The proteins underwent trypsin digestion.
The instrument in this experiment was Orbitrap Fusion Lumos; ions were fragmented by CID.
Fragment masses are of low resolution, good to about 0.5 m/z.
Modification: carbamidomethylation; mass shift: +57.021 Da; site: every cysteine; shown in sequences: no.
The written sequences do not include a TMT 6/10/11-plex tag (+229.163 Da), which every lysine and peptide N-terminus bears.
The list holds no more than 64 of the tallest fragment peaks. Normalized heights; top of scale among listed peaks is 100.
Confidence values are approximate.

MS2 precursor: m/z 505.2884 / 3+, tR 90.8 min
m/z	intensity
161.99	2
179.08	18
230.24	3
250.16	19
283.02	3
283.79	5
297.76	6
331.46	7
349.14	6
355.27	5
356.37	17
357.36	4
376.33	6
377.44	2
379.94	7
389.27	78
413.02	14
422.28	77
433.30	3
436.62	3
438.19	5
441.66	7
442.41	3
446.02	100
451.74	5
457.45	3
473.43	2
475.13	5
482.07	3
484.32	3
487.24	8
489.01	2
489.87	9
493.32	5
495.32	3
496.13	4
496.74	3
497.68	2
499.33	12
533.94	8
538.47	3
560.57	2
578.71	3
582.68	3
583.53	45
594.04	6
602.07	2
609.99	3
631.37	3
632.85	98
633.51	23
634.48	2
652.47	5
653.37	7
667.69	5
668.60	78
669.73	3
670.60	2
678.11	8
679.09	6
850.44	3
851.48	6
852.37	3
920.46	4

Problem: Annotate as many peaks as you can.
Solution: 179.08 [y1], 250.16 [y2], 349.14 [y3], 355.27 [b5^2], 356.37 [b6^3], 389.27 [b7^3], 422.28 [b8^3], 438.19 [b2], 446.02 [b9^3], 495.32 [b3], 499.33 [p-H2O^3], 533.94 [b6^2], 583.53 [b7^2], 632.85 [b8^2], 668.60 [b9^2], 920.46 [y6]

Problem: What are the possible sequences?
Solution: AHGVDKVVAC, 0.99